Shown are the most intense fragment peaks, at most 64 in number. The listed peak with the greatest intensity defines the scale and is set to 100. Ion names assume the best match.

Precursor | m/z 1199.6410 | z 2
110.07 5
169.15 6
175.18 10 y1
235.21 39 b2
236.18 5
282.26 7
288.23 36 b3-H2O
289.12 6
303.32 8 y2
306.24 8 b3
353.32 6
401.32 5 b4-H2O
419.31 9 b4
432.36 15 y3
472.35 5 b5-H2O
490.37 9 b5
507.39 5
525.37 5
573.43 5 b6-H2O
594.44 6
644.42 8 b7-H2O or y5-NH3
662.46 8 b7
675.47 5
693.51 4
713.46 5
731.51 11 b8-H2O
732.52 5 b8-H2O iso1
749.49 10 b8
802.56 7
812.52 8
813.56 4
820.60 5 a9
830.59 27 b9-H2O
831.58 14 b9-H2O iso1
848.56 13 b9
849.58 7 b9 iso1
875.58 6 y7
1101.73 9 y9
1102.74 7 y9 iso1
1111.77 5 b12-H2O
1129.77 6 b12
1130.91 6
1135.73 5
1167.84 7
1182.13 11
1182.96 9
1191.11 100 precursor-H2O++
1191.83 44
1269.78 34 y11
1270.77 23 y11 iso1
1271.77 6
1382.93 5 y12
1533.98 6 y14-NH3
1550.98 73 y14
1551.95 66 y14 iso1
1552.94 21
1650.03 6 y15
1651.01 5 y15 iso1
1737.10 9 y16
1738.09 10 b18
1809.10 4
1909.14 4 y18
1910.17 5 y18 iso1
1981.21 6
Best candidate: HPAIATASVPALPAPETLNDEKR, 99%
Modified residues: none | Molecular formula: C105H172N30O34 | Monoisotopic mass: 2397.2652 Da | Explained intensity: 76% | Backbone bonds with an ion: 15 of 22 | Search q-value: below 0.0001 | Protein match: Transmembrane protein (TGME49_311230, A0A125YPQ0) | Protein positions: 4516-4538 | Neutral mass: 2397.267 Da | Order taken from the database: H1-P2, T6-A7, P10-A11, P13-A14, P15-E16, T17-L18, N19-D20

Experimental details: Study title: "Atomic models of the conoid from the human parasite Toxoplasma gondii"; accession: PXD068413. Sample organism: Toxoplasma gondii. Protease: trypsin. Source instrument: Orbitrap Eclipse. Low-resolution MS/MS; allow 0.5 m/z on fragment masses.